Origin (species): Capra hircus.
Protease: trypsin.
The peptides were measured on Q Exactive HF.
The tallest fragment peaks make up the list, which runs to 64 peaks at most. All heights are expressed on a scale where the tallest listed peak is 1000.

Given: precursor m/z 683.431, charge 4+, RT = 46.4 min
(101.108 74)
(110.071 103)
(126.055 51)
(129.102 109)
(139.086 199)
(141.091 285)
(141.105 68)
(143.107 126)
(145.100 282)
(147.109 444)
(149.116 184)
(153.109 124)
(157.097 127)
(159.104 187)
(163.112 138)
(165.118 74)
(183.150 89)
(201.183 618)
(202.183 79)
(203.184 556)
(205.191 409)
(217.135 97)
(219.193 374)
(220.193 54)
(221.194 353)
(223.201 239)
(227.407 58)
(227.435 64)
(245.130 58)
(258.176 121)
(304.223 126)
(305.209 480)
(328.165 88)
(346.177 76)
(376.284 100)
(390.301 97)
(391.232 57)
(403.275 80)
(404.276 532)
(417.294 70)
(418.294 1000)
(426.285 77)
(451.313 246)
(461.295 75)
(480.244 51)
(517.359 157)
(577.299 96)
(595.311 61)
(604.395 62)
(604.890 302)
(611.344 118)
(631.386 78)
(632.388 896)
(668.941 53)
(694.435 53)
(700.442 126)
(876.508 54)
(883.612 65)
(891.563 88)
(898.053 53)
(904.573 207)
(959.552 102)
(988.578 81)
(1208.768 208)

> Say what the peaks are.
- 451.313: y1+ +K(itraq8)
- 883.612: y2+ +K(itraq8)
- 1208.768: y5+ +PLD
- 604.890: y5++
- 700.442: y10+++
- 404.276: b1+ +(itraq8)-V
- 517.359: b2+ +L
- 632.388: b3+ +D
- 876.508: b5+ +PF
- 959.552: b6-H2O+
- 376.284: a1+
- 604.395: a3+
- 305.209: tag ion

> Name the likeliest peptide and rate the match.
(itraq8)-VLDPFTIK(itraq8)PLDK(itraq8)K(itraq8) (prob. 0.99)

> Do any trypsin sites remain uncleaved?
Yes; the enzyme missed 1, after K12.

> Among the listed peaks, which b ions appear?
b1, b2, b3 and b5.